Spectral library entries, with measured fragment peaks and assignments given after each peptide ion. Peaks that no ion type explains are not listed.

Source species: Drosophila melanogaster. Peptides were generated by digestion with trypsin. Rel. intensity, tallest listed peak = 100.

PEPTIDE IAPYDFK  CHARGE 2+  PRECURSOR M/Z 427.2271
120.081	60	F immonium
129.103	47	y1-H2O
130.087	32	y1-NH3
136.076	18	Y immonium
147.114	55	y1
157.134	66	a2
185.130	29	b2
276.173	9	y2-H2O
282.182	8	b3
294.183	85	y2
335.168	22	y5++
376.152	100	PYD internal
409.210	34	y3
447.191	8	APYD internal
523.221	11	PYDF internal
572.275	39	y4
669.326	45	y5
740.361	10	y6
Match confidence: 0.99

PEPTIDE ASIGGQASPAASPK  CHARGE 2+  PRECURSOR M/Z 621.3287
129.102	17	y1-H2O
131.081	6	a2
147.112	17	y1
159.076	13	b2
171.112	6	IG internal
173.128	13	SI-CO internal
186.087	5	GQ internal
201.123	7	SI internal
226.154	8	y2-H2O
228.134	15	IGG internal
243.109	11	GGQ internal
244.165	28	y2
254.150	20	b3-H2O
314.146	6	GGQA internal
327.167	8	ASPA internal
329.182	5	b4
331.198	15	y3
368.195	5	b5-H2O
402.236	5	y4
496.249	5	b6-H2O
570.327	51	y6
639.350	6	y7-H2O
657.360	40	y7
728.397	63	y8
839.425	6	y9-NH3
856.458	12	y9
913.477	37	y10
952.488	8	y11-H2O
970.500	100	y11
1083.590	6	y12
Match confidence: 0.99

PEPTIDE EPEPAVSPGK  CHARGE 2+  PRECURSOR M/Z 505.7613
129.104	27	y1-H2O
130.088	11	y1-NH3
147.115	20	y1
199.110	10	a2
204.137	17	y2
209.095	50	b2-H2O
227.105	42	b2
301.191	88	y3
328.197	66	y7++
338.139	19	b3-H2O
355.203	9	PAVS internal
370.213	6	y4-H2O
435.194	22	b4-H2O
487.289	16	y5
558.333	29	y6
655.386	100	y7
766.416	16	y8-H2O
784.428	11	y8
Match confidence: 0.99

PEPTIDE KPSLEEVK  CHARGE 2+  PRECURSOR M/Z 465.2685
129.102	100	y1-H2O
130.086	29	y1-NH3
147.113	47	y1
226.155	6	b2
246.182	15	y2
298.176	5	PSL internal
357.214	12	y3-H2O
375.231	10	y3
401.225	13	y7++
427.222	11	PSLE internal
456.758	8	p-NH3++
459.211	5	SLEE internal
504.274	6	y4
556.264	19	PSLEE internal
655.335	8	PSLEEV internal
684.353	10	b6
704.385	16	y6
783.433	7	b7
801.438	53	y7
Match confidence: 0.99